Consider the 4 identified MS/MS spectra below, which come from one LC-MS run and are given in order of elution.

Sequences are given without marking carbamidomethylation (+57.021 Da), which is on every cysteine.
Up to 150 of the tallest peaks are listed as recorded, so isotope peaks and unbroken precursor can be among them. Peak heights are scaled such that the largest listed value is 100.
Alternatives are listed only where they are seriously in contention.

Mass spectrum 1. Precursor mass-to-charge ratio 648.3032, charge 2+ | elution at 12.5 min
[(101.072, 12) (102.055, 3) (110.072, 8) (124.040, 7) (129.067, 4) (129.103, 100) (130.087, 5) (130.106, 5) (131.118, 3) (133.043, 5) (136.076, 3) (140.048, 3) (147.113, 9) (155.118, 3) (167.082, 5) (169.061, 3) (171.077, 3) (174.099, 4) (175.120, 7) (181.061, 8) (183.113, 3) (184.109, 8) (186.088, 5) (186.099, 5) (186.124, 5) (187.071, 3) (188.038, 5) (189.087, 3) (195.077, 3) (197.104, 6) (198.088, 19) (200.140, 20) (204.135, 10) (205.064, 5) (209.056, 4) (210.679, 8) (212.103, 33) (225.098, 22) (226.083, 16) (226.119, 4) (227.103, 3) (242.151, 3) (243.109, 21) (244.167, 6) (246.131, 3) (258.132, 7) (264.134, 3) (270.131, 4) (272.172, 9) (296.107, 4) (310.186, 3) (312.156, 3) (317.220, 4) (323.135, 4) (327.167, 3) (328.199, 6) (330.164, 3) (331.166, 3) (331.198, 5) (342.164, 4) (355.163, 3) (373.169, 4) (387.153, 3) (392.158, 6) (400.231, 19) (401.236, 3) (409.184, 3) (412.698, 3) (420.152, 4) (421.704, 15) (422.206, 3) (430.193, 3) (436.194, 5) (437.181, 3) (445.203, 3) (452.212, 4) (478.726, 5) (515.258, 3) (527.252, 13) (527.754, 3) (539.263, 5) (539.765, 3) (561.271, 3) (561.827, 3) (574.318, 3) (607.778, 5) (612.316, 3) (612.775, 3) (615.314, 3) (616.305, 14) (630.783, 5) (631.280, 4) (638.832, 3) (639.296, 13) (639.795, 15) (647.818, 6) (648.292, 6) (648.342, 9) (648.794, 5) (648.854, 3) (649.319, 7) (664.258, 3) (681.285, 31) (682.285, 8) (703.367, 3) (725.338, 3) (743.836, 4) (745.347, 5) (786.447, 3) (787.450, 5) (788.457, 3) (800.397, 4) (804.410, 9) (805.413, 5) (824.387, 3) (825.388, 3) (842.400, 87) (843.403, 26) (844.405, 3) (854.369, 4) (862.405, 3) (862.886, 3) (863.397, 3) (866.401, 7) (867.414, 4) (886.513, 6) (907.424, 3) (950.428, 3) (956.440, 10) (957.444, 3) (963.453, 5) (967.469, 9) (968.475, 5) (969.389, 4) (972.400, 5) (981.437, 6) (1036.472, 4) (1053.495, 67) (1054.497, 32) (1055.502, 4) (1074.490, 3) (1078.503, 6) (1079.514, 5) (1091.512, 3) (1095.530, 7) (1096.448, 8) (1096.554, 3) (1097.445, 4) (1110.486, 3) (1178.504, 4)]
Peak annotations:
  175.12 y_1
  272.17 y_2
  400.23 y_3
  515.26 y_4
  616.31 y_5
  745.35 y_6
  842.40 y_7
  421.70 y_7++
  956.44 y_8
  478.73 y_8++
  1053.50 y_9
  527.25 y_9++
  243.11 b_2
  824.39 y_7-H2O
  412.70 y_7-H2O++
  1036.47 y_9-NH3
  225.10 b_2-H2O
  226.08 b_2-NH3
  323.14 b_3-NH3
  436.19 b_4-H2O
  437.18 b_4-NH3
  101.07 a_1
  639.30 precursor-H2O++
  639.80 precursor-NH3++
  102.06 imm E
  401.24 y_3 isotope
  422.21 y_7++ isotope
  527.75 y_9++ isotope
  843.40 y_7 isotope
  844.41 y_7 2nd isotope
  957.44 y_8 isotope
  1054.50 y_9 isotope
  1055.50 y_9 2nd isotope
Best hit: QNPNPETDQPR - 99%
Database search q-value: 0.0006
Source protein: Branchpoint-bridging protein (LOC116298489, A0A6P8IBH1)
Location: 23-33
Further peaks fit a co-eluting peptide: AKQYTEEQLGK, 2+, precursor 647.84. Ions: y_1 147.11, b_2 200.14, y_2 204.14, y_3 317.22, b_3 328.20, y_5 574.32, y_6 703.37, y_7 804.41, y_8 967.47, y_9 1095.53

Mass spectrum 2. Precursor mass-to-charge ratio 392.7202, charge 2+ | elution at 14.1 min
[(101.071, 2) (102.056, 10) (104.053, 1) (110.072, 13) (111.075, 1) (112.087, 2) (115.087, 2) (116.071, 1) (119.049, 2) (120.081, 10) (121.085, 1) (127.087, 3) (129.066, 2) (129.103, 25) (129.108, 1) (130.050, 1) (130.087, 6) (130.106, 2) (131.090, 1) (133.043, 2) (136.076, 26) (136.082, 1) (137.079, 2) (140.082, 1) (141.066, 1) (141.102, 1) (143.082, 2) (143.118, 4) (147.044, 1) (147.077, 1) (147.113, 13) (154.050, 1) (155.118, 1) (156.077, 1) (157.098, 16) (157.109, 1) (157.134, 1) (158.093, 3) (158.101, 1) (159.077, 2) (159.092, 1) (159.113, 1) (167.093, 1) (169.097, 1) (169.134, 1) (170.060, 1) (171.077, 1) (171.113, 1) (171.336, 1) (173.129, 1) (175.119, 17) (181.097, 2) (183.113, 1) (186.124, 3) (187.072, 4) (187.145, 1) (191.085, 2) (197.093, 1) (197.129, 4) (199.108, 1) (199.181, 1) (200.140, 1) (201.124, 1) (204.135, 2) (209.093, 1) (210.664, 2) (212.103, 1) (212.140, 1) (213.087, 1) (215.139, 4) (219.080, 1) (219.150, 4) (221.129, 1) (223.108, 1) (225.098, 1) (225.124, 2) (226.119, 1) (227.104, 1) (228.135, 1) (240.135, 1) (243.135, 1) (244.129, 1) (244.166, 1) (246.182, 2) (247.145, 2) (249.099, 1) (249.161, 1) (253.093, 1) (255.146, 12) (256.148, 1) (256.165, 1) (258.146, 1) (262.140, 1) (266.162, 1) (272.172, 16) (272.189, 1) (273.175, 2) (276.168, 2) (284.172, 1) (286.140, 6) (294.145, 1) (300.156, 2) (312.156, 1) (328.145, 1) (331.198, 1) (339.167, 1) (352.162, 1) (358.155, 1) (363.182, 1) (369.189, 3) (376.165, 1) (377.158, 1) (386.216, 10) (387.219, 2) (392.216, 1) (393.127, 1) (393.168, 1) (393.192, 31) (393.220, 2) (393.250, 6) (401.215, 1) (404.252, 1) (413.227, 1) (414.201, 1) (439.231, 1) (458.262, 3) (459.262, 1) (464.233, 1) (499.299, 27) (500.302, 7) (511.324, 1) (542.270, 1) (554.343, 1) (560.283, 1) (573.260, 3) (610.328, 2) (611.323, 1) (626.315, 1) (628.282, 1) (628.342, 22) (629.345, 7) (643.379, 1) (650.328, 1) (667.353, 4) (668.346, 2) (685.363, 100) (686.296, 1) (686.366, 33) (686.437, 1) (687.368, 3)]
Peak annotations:
  175.12 y_1
  272.17 y_2
  386.22 y_3
  499.30 y_4
  628.34 y_5
  685.36 y_6
  157.10 b_2
  286.14 b_3
  157.11 y_1-H2O
  158.09 y_1-NH3
  255.15 y_2-NH3
  369.19 y_3-NH3
  667.35 y_6-H2O
  129.10 a_2
  258.15 a_3
  159.08 int GE-CO
  187.07 int GE
  200.14 int LN-CO
  212.10 int NP
  215.14 int EL-CO
  225.12 int EL-H2O
  228.14 int LN
  243.14 int EL
  300.16 int GEL
  414.20 int GELN
  102.06 imm E
  112.09 imm R-NH3
  256.15 y_2-NH3 isotope
  273.18 y_2 isotope
  387.22 y_3 isotope
  500.30 y_4 isotope
  629.35 y_5 isotope
  686.37 y_6 isotope
  687.37 y_6 2nd isotope
Best hit: VGELNPR - 99%
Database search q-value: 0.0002
Source protein: UPF0160 protein MYG1, mitochondrial-like (LOC116308081, A0A6P8J2W5)
Location: 189-195

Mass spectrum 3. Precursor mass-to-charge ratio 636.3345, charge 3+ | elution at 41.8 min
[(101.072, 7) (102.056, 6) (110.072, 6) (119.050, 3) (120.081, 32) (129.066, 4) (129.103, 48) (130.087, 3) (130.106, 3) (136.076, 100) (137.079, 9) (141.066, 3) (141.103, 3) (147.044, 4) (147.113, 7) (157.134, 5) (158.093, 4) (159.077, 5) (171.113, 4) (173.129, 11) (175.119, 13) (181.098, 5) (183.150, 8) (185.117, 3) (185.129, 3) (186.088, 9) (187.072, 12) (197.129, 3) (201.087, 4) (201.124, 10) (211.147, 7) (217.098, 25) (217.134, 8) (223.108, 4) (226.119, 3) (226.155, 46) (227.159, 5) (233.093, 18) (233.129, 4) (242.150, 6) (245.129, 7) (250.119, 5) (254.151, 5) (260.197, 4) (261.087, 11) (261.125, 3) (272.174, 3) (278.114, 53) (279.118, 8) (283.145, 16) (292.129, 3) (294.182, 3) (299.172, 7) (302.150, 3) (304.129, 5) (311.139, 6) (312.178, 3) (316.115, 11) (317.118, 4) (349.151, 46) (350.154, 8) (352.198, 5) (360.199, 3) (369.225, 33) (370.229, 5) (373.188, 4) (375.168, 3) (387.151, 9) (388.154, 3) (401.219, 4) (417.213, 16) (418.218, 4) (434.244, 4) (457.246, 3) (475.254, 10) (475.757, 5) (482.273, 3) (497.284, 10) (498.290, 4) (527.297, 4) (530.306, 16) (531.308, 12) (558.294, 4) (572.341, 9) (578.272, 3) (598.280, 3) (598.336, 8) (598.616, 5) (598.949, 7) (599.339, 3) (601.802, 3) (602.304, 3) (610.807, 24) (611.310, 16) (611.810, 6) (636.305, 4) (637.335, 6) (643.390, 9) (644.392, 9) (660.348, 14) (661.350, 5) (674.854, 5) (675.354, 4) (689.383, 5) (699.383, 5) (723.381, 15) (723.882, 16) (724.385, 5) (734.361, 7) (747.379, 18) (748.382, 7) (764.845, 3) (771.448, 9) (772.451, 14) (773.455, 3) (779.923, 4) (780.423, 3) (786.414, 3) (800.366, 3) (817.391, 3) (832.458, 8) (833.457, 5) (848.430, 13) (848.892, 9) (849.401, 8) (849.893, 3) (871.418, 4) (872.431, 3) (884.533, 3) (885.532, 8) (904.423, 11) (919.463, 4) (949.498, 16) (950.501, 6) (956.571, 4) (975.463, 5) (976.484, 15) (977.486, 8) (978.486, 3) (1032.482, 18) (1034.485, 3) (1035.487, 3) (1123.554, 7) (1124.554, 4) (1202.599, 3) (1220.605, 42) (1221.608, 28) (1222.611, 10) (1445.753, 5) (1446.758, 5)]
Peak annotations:
  175.12 y_1
  272.17 y_2
  369.23 y_3
  185.12 y_3++
  497.28 y_4
  660.35 y_5
  747.38 y_6
  848.43 y_7
  919.46 y_8
  976.48 y_9
  1123.55 y_10
  1220.61 y_11
  610.81 y_11++
  674.85 y_12++
  1445.75 y_13
  723.38 y_13++
  779.92 y_14++
  278.11 b_2
  349.15 b_3
  158.09 y_1-NH3
  352.20 y_3-NH3
  1202.60 y_11-H2O
  601.80 y_11-H2O++
  261.09 b_2-NH3
  457.25 b_8-H2O++
  250.12 a_2
  129.07 int GA
  157.13 int AI-CO
  185.13 int AI
  186.09 int NA
  217.13 int PF-CO
  226.12 int QP
  226.16 int PK
  245.13 int PF
  292.13 int YQ
  299.17 int NAI
  302.15 int PFG
  373.19 int PFGA
  527.30 int PKPFG
  598.34 int PKPFGA
  101.07 imm Q
  120.08 imm F
  136.08 imm Y
  137.08 imm Y isotope
  227.16 int PK isotope
  279.12 b_2 isotope
  350.15 b_3 isotope
  370.23 y_3 isotope
  498.29 y_4 isotope
  599.34 int PKPFGA isotope
  602.30 y_11-H2O++ isotope
  611.31 y_11++ isotope
  611.81 y_11++ 2nd isotope
  661.35 y_5 isotope
  675.35 y_12++ isotope
  723.88 y_13++ isotope
  724.39 y_13++ 2nd isotope
  748.38 y_6 isotope
  780.42 y_14++ isotope
  977.49 y_9 isotope
  978.49 y_9 2nd isotope
  1124.55 y_10 isotope
  1221.61 y_11 isotope
  1222.61 y_11 2nd isotope
  1446.76 y_13 isotope
Best hit: YNAIPKPFGATSYQPPR - 99%
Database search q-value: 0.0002
Source protein: PDZ and LIM domain protein 5-like isoform X1 (LOC116308055, A0A6P8J2Q6)
Location: 113-129

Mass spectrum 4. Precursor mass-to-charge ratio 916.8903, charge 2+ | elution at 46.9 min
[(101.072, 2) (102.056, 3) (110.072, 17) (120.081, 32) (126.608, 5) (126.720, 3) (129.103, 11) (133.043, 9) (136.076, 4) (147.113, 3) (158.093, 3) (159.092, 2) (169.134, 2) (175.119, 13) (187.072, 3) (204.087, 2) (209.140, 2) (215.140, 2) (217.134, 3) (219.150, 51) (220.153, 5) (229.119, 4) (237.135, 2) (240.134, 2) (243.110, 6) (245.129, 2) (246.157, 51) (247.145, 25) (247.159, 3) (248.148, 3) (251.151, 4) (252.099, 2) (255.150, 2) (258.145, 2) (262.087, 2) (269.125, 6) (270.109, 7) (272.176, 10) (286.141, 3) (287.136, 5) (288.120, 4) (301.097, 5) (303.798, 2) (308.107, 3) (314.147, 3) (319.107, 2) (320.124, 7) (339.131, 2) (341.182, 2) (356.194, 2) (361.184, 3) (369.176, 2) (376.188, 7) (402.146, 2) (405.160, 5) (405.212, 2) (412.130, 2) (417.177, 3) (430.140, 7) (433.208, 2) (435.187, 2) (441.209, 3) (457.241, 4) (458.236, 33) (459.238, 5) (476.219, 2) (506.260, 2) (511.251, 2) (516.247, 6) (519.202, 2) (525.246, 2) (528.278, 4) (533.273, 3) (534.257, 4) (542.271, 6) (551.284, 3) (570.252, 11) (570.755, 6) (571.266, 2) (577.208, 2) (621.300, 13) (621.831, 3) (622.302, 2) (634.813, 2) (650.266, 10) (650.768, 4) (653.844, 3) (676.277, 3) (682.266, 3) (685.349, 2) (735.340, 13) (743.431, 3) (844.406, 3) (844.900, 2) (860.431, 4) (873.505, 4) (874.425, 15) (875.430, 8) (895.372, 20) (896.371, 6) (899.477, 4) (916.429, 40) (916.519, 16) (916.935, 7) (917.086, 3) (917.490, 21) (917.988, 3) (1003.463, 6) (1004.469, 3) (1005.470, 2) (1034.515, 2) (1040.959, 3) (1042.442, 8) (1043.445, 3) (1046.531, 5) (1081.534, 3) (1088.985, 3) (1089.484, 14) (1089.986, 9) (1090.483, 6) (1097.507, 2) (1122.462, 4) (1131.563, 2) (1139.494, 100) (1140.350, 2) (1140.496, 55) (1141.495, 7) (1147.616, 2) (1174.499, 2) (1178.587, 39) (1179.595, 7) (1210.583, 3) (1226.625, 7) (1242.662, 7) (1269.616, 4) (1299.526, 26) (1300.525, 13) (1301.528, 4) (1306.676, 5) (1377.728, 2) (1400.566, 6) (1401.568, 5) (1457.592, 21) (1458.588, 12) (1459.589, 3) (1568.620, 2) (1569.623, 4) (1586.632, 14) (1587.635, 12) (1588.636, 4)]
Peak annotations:
  175.12 y_1
  246.16 y_2
  361.18 y_3
  458.24 y_4
  621.30 y_5
  735.34 y_6
  895.37 y_7
  1042.44 y_8
  1139.49 y_9
  570.25 y_9++
  1299.53 y_10
  650.27 y_10++
  1400.57 y_11
  1457.59 y_12
  1586.63 y_13
  247.15 b_2
  376.19 b_3
  433.21 b_4
  534.26 b_5
  158.09 y_1-NH3
  441.21 y_4-NH3
  1122.46 y_9-NH3
  1568.62 y_13-H2O
  516.25 b_5-H2O
  676.28 b_6-H2O
  1569.62 b_13-H2O
  219.15 a_2
  405.21 a_4
  506.26 a_5
  187.07 int EG
  217.13 int PF-CO
  229.12 int VE
  245.13 int PF
  262.09 int TC
  270.11 int EGT-H2O
  286.14 int VEG
  288.12 int EGT
  301.10 int GTC-H2O
  308.11 int FC
  319.11 int GTC
  405.16 int CPF
  519.20 int PFCN
  682.27 int PFCNY
  102.06 imm E
  120.08 imm F
  133.04 imm C(cam)
  136.08 imm Y
  220.15 a_2 isotope
  247.16 y_2 isotope
  248.15 b_2 isotope
  459.24 y_4 isotope
  570.76 y_9++ isotope
  622.30 y_5 isotope
  650.77 y_10++ isotope
  896.37 y_7 isotope
  1043.45 y_8 isotope
  1140.50 y_9 isotope
  1141.50 y_9 2nd isotope
  1300.53 y_10 isotope
  1301.53 y_10 2nd isotope
  1401.57 y_11 isotope
  1458.59 y_12 isotope
  1459.59 y_12 2nd isotope
  1587.64 y_13 isotope
  1588.64 y_13 2nd isotope
Best hit: FVEGTCPFCNYPDAR - 99%
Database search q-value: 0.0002
Source protein: Methionine--tRNA ligase, cytoplasmic (LOC116307821, A0A6P8J327)
Location: 447-461

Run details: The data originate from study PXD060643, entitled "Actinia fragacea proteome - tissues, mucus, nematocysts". Sample from Actinia fragacea. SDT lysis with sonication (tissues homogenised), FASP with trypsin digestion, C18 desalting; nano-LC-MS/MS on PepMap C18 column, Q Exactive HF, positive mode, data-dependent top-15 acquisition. Sample details: extract: SDT buffer protein extract, trypsin digest. Protease used: trypsin. The instrument was Q Exactive HF, and the fragmentation method was HCD.